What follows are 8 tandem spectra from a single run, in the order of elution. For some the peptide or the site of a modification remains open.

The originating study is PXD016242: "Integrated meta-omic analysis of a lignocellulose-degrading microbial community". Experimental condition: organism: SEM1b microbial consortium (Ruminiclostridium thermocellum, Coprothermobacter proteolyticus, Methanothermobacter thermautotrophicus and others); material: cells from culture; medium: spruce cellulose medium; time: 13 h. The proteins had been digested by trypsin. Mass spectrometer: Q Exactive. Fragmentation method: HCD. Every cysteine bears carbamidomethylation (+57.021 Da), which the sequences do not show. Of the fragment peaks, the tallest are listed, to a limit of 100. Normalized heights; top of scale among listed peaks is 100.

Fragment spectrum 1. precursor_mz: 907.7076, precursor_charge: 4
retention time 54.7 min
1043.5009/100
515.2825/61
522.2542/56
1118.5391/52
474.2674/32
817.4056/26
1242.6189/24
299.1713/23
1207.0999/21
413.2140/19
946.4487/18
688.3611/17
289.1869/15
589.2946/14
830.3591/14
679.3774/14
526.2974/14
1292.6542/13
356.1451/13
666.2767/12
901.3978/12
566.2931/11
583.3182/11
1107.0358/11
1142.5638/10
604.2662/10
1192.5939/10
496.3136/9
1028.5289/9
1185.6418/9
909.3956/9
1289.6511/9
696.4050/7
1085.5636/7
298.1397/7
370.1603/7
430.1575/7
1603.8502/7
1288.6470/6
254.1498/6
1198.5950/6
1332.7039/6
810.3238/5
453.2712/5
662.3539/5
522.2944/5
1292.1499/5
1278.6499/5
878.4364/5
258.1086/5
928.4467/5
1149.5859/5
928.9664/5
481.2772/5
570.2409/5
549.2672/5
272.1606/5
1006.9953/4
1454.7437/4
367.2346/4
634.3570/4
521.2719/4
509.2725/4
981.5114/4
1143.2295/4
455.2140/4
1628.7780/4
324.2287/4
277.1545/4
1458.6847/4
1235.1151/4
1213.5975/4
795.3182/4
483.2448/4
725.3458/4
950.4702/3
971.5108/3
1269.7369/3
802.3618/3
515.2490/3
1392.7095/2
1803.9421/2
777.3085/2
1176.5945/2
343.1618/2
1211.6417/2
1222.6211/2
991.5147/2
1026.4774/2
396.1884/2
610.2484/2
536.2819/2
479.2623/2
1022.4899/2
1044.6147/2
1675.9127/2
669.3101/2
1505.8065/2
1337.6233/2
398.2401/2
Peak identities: y4 at 474.2674, y5 at 589.2946, y6 at 688.3611, y7 at 817.4056, y8 at 946.4487, y9 at 1043.5009, y9^2+ at 522.2542, y10 at 1142.5638, y11 at 1213.5975, b3 at 272.1606, b5 at 515.2490, b17 at 1803.9421, b19^2+ at 1028.5289, b21^2+ at 1149.5859, b22^2+ at 1207.0999, b23^2+ at 1242.6189, b24^2+ at 1292.1499, y9-NH3 at 1026.4774, b3-H2O at 254.1498, b7-H2O at 725.3458, b22-NH3^2+ at 1198.5950, int NDI at 343.1618, int PEE at 356.1451, int AEND at 430.1575, int VPEE at 455.2140, int IVHE at 479.2623, int PEEVD at 570.2409, b24^2+ M+1 at 1292.6542
Match: SIAENDIIVHEGIIVAEHDIEDAVPEEVDGLER selected as M+2 [very likely]
Modified residues: none | Molecular formula: C156H249N41O58 | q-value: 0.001 | From protein: Methyltransferase (Cthe_1277, A3DEY0)

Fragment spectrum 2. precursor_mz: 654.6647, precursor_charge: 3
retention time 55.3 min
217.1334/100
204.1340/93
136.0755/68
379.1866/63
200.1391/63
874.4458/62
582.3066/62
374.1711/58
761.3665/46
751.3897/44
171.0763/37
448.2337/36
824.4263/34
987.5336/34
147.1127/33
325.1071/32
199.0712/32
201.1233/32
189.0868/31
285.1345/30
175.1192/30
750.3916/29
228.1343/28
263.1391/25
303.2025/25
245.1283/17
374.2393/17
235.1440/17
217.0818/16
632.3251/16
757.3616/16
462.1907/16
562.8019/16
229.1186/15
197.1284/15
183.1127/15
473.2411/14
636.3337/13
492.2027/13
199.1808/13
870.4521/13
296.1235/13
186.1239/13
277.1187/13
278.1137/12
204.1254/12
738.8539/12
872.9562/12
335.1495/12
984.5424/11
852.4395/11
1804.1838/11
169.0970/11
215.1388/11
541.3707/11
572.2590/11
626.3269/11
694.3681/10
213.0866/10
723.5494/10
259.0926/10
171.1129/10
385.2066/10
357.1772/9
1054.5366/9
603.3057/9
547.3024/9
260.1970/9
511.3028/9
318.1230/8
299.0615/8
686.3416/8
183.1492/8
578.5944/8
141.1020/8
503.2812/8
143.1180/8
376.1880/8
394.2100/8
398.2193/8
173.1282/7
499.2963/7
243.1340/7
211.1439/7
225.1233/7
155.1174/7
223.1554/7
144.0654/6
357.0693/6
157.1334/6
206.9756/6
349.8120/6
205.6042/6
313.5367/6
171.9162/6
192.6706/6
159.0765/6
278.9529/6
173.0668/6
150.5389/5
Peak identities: y1 at 147.1127, y2 at 204.1340, y3 at 303.2025, y4 at 374.2393, y5 at 503.2812, y6 at 632.3251, y7 at 761.3665, y8 at 874.4458, y9 at 987.5336, y10^2+ at 562.8019, y11^2+ at 636.3337, y13^2+ at 750.3916, b2 at 217.0818, y2-H2O at 186.1239, b2-H2O at 199.0712, b3-H2O at 296.1235, a2 at 189.0868, int AVG at 228.1343, int EAVG at 357.1772, int PFE at 374.1711, int FEV at 376.1880, int FHI at 398.2193, int PFEV at 473.2411, int FHII at 511.3028, int PFEVFH at 757.3616
Match: ESPFEVFHIIEEEAVGK selected as M+2 [near certain]
Modified residues: none | Molecular formula: C90H134N20O29 | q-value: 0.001 | From protein: Metal dependent phosphohydrolase (Cthe_0898, A3DDV3)

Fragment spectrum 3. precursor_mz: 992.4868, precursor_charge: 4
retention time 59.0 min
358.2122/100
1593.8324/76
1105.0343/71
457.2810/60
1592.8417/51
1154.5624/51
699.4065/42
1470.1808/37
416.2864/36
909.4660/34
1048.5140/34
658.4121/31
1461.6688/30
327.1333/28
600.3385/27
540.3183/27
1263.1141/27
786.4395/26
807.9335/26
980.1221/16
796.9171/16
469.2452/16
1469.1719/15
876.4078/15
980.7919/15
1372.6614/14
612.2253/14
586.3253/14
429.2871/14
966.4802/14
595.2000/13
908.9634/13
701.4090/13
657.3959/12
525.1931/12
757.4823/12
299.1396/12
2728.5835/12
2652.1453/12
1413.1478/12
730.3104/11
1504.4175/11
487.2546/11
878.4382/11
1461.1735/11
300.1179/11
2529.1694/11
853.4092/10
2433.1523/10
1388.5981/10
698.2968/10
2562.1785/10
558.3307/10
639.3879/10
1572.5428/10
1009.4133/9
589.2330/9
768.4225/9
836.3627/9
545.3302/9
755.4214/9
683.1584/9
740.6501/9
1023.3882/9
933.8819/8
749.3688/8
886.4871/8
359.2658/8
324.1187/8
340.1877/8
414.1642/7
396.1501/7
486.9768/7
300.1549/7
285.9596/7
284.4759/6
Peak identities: y3 at 359.2658, y4 at 416.2864, y5 at 545.3302, y6 at 658.4121, y7 at 757.4823, y14 at 1592.8417, y14^2+ at 796.9171, y16^2+ at 908.9634, y17^2+ at 966.4802, y19^2+ at 1105.0343, y20^2+ at 1154.5624, y26^2+ at 1469.1719, b3 at 340.1877, b4 at 487.2546, b5 at 600.3385, b6 at 699.4065, b4-H2O at 469.2452, int PDS at 300.1179, int IEG at 300.1549, int PFL at 358.2122, int PDSN at 414.1642, int PFLV at 457.2810, int PFLVT at 558.3307, int PFLVTV at 657.3959, y16^2+ M+1 at 909.4660, y14 M+1 at 1593.8324
Match: IEPFLVTVEPDSNSEVNYN[Deamidated]SHPGQEFNYVIEGVLK selected as M+2 [likely]; IEPFLVTVEPDSNSEVN[Deamidated]YNSHPGQEFNYVIEGVLK selected as M+2 [long shot]
From protein: Cupin 2 conserved barrel domain protein (Cthe_0552, A3DCV9)

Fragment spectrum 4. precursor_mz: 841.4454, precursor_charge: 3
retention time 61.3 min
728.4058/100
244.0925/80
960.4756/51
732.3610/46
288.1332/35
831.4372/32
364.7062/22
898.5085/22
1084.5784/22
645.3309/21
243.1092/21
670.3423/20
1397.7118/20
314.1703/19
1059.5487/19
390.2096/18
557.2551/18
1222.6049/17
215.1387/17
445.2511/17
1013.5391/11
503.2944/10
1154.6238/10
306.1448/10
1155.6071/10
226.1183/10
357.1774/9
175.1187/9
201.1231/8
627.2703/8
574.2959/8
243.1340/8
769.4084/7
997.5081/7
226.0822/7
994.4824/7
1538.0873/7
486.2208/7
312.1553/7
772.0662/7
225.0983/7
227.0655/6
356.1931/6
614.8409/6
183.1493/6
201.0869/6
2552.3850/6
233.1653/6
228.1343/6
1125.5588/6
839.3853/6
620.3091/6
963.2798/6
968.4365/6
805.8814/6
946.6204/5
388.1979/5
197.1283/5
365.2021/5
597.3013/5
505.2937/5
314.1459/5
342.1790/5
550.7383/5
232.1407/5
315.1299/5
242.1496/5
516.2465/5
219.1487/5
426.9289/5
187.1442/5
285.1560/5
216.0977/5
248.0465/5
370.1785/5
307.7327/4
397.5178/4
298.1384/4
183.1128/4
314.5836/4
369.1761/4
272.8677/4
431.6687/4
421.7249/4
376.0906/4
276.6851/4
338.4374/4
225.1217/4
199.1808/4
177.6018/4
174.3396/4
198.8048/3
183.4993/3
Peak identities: y1 at 175.1187, y3 at 390.2096, y4 at 503.2944, y6 at 728.4058, y6^2+ at 364.7062, y8 at 898.5085, y9 at 1013.5391, y10 at 1084.5784, y11 at 1155.6071, y13 at 1397.7118, b2 at 244.0925, b3 at 357.1774, b4 at 486.2208, b5 at 557.2551, b6 at 670.3423, b7 at 769.4084, y6-NH3^2+ at 356.1931, b2-H2O at 226.0822, b2-NH3 at 227.0655, b9-NH3 at 994.4824, a2 at 216.0977, int NQA at 314.1459, int IEA at 314.1703, int AAN[Deamidated]G at 315.1299, int VNQ at 342.1790
Match: DQIEALVNQLNQAAN[Deamidated]GLPQINTR selected as M+1 [very likely]
Modified residues: deamidation on N15 | Molecular formula: C106H177N33O38 | From protein: Membrane protein insertase, YidC/Oxa1 family (Cthe_2367, A3DHZ0)

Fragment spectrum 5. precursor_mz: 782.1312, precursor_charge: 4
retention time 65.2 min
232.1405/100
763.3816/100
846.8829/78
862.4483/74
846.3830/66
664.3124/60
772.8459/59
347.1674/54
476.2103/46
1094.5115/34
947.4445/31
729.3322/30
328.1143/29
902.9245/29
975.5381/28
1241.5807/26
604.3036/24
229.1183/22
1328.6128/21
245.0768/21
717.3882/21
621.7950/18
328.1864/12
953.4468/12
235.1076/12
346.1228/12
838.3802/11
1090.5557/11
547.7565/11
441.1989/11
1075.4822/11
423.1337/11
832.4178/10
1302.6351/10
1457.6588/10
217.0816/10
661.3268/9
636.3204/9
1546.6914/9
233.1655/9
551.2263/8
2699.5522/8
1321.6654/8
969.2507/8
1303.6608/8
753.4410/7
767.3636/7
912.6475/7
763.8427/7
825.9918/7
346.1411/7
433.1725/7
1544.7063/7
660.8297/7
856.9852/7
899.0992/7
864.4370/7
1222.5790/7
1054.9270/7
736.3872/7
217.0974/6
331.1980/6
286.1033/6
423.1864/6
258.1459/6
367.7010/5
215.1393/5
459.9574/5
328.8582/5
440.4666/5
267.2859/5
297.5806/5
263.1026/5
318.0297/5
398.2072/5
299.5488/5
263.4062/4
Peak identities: y2 at 232.1405, y3 at 347.1674, y4 at 476.2103, y5 at 604.3036, y6 at 717.3882, y7 at 832.4178, y8 at 947.4445, y9 at 1094.5115, y9^2+ at 547.7565, y10 at 1241.5807, y11 at 1328.6128, y12 at 1457.6588, y12^2+ at 729.3322, y13^2+ at 772.8459, y14^2+ at 846.3830, y15^2+ at 902.9245, y16^2+ at 953.4468, y18^2+ at 1075.4822, b4 at 551.2263, b5 at 664.3124, b6 at 763.3816, b7 at 862.4483, b8 at 975.5381, b9 at 1090.5557, b11^2+ at 660.8297, y13-H2O^2+ at 763.8427, y21-NH3^2+ at 1222.5790, b11-H2O at 1302.6351, a5 at 636.3204, int TL at 215.1393, int SE at 217.0816, int FS-H2O at 217.0974, int LD at 229.1183, int FS at 235.1076, int DE at 245.0768, int KE at 258.1459, int DF at 263.1026, int DET-H2O at 328.1143, int VLD at 328.1864, int DET at 346.1228, int CDF at 423.1337, b11^2+ M+1 at 661.3268, y14^2+ M+1 at 846.8829
Match: KCDFIVVLDETLFSESFFDDLKEN[Deamidated]GR selected as M+1 [very likely]
Modified residues: deamidation on N24 | Molecular formula: C140H210N32O47S | From protein: Pyruvate/ketoisovalerate oxidoreductase, gamma subunit (Cthe_2794, A3DJ64)

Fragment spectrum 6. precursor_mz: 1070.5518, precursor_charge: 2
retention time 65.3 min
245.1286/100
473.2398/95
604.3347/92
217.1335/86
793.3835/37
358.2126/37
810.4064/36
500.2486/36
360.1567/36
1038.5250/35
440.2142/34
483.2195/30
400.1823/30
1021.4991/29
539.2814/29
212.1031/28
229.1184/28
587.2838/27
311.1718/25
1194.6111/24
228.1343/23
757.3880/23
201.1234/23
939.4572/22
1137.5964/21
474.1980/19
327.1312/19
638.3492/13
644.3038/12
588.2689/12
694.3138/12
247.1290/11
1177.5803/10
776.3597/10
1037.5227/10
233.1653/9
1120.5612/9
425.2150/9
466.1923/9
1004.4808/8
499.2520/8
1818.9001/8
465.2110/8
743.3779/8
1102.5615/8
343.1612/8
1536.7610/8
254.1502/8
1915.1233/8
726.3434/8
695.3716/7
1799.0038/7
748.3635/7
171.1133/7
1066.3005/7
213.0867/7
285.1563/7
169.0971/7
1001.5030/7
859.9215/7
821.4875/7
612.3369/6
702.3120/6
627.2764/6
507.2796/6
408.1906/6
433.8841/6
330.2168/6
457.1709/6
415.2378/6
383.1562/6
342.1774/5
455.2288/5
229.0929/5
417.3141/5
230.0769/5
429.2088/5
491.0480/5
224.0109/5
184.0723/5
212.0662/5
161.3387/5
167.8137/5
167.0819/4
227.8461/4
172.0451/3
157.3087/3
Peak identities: y2 at 247.1290, y4 at 507.2796, y5 at 604.3347, y10 at 1102.5615, b5 at 500.2486, b8 at 810.4064, b9 at 939.4572, b10 at 1038.5250, b11 at 1137.5964, b12 at 1194.6111, b15 at 1536.7610, y2-H2O at 229.1184, b3-H2O at 254.1502, b5-NH3 at 483.2195, b7-NH3 at 694.3138, b8-NH3 at 793.3835, b10-NH3 at 1021.4991, b11-NH3 at 1120.5612, b12-NH3 at 1177.5803, int GIN at 285.1563, int PNV at 311.1718, int NDP at 327.1312, int LNN at 342.1774, int NVE at 343.1612, int PFI at 358.2126, int DPF at 360.1567, int GIND at 400.1823, int NPNV at 425.2150, int SLNN at 429.2088, int PNVE at 440.2142, int DPFI at 473.2398, int NDPF at 474.1980, int PNVEV at 539.2814, int PNVEVV at 638.3492
Match: ASLNNPNVEVVGINDPFIDL [very likely]
Modified residues: none | Molecular formula: C95H150N24O32 | Mass error: +2.0 ppm | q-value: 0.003 | From protein: Glyceraldehyde-3-phosphate dehydrogenase (Cthe_0137, A3DBP9)

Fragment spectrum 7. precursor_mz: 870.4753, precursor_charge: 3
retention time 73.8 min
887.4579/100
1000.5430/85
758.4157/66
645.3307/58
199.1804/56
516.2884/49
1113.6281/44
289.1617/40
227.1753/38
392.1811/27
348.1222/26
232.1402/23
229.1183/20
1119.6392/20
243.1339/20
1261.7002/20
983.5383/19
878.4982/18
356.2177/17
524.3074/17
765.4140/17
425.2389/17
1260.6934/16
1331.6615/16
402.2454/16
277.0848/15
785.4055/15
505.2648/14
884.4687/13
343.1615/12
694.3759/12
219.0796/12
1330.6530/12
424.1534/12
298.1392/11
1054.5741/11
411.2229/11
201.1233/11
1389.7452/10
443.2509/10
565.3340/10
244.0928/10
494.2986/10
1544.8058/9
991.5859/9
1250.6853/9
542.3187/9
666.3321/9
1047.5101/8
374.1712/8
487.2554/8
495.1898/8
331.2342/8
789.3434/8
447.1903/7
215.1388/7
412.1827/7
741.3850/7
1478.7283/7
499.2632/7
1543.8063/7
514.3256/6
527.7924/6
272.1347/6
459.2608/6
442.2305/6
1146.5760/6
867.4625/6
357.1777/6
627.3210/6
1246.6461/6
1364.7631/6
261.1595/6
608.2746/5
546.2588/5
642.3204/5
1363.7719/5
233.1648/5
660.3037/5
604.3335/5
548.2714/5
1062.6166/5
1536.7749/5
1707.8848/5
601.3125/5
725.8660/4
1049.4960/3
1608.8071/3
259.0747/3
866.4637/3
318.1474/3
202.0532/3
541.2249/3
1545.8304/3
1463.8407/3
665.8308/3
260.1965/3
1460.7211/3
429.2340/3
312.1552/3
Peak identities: y2 at 260.1965, y3 at 331.2342, y4 at 494.2986, y5 at 565.3340, y6 at 694.3759, y7 at 765.4140, y8 at 878.4982, y9 at 991.5859, y10 at 1062.6166, y11 at 1119.6392, y12 at 1250.6853, y13 at 1363.7719, b2 at 229.1183, b3 at 392.1811, b4 at 505.2648, b5 at 604.3335, b11 at 1047.5101, b12 at 1146.5760, b3-H2O at 374.1712, b4-H2O at 487.2554, a2 at 201.1233
Match: EVYIVGSGGQGVVLMGALLAEAYALK selected as M+1 [near certain]
Modified residues: none | Molecular formula: C119H194N28O35S | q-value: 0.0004 | From protein: Pyruvate:ferredoxin oxidoreductase and related 2-oxoacid:ferredoxin oxidoreductases, gamma subunit (porG, B5Y9E1)

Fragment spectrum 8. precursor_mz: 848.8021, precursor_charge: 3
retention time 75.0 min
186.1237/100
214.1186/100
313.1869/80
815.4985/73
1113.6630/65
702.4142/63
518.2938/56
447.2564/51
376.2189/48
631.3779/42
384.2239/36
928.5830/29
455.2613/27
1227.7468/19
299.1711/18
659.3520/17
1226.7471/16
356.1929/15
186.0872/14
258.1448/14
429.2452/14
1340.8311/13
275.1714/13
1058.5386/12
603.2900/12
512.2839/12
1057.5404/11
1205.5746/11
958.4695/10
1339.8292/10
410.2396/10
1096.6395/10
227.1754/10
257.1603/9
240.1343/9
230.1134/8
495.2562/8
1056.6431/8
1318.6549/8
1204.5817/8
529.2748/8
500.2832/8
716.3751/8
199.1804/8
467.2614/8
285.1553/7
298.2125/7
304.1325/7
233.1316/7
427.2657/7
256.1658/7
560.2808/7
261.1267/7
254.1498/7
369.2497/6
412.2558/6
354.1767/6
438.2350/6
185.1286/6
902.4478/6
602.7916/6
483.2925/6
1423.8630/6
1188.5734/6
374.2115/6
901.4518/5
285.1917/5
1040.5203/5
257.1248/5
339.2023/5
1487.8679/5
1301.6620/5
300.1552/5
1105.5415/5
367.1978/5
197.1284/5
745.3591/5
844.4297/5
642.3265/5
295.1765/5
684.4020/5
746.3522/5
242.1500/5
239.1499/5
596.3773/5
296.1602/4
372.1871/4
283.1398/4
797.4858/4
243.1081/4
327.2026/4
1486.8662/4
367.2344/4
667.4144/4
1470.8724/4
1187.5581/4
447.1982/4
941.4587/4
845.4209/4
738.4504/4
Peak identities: y2 at 275.1714, y3 at 376.2189, y4 at 447.2564, y5 at 518.2938, y6 at 631.3779, y7 at 702.4142, y8 at 815.4985, y9 at 928.5830, y10 at 1056.6431, y11 at 1113.6630, y12 at 1226.7471, y13 at 1339.8292, y14 at 1486.8662, b2 at 214.1186, b3 at 313.1869, b4 at 384.2239, b5 at 455.2613, b6 at 512.2839, b7 at 659.3520, b8 at 716.3751, b10 at 901.4518, b11 at 958.4695, b12 at 1057.5404, b13 at 1204.5817, y2-H2O at 257.1603, y2-NH3 at 258.1448, y4-H2O at 429.2452, y5-H2O at 500.2832, y7-H2O at 684.4020, y8-H2O at 797.4858, y11-NH3 at 1096.6395, b3-H2O at 295.1765, b3-NH3 at 296.1602, b4-NH3 at 367.1978, b5-NH3 at 438.2350, b6-NH3 at 495.2562, b7-NH3 at 642.3265, b12-NH3 at 1040.5203, b13-NH3 at 1187.5581, a2 at 186.1237, a3 at 285.1917, a5 at 427.2657, int LA at 185.1286, int GQ at 186.0872, int LL-CO at 199.1804, int LL at 227.1754, int TQ at 230.1134, int M[Oxidation]L-CO at 233.1316, int QI at 242.1500, int GGQ at 243.1081, int ALA at 256.1658, int M[Oxidation]L at 261.1267, int QGV at 285.1553, int ILA at 298.2125, int LGQ at 299.1711, int GVM[Oxidation] at 304.1325, int ALAA at 327.2026, int LALA at 369.2497, int AATQ at 372.1871, int M[Oxidation]LL at 374.2115, int LLGQ at 412.2558, b10 M+1 at 902.4478, b12 M+1 at 1058.5386, b13 M+1 at 1205.5746, y12 M+1 at 1227.7468, y13 M+1 at 1340.8311, y14 M+1 at 1487.8679
Match: NVVAAGFGGQGVM[Oxidation]LLGQILALAATQK selected as M+1 [very likely]
Modified residues: oxidation on M13 | Molecular formula: C113H191N31O33S | From protein: Ketoisovalerate oxidoreductase subunit VorA (VOR) (2-oxoisovalerate oxidoreductase alpha chain) (2-oxoisovalerateferredoxin reductase subunit alpha) (COPRO5265_0787, B5Y8N7)